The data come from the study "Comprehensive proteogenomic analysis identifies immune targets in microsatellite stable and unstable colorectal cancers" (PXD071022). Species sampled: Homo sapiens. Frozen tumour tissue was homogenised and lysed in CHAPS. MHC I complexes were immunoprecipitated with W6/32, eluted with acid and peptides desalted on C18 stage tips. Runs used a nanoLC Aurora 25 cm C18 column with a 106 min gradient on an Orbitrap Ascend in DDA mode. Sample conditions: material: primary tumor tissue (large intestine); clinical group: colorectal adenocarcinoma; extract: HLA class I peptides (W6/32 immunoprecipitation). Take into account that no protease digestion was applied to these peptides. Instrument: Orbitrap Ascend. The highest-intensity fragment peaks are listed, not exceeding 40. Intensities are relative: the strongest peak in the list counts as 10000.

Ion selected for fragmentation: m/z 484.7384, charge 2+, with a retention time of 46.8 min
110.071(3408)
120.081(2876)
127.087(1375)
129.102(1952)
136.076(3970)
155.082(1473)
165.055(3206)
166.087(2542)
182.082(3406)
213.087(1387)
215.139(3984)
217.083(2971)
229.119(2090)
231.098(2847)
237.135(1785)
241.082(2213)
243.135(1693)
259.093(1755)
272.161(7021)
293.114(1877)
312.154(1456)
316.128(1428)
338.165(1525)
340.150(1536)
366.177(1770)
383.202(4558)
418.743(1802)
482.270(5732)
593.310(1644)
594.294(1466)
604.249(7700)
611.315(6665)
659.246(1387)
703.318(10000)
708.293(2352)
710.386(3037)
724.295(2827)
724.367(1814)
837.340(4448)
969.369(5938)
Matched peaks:
611.315 → y5
482.270 → y4
383.202 → y3
110.071 → H immonium
710.386 → y6
231.098 → a2
241.082 → b2-H2O
229.119 → y2-NH3
366.177 → y3-NH3
259.093 → b2
593.310 → y5-H2O
340.150 → b3-H2O
594.294 → y5-NH3
Putative IDs:
- EEVEVHNL | 0.99
Modifications: none
Formula: C41H65N11O16
Precursor error: +1.2 ppm
Matched intensity: 32%
Source protein: DNA damage-binding protein 1 (DDB1, Q16531)
Species: Homo sapiens
Observed mass: 967.462 Da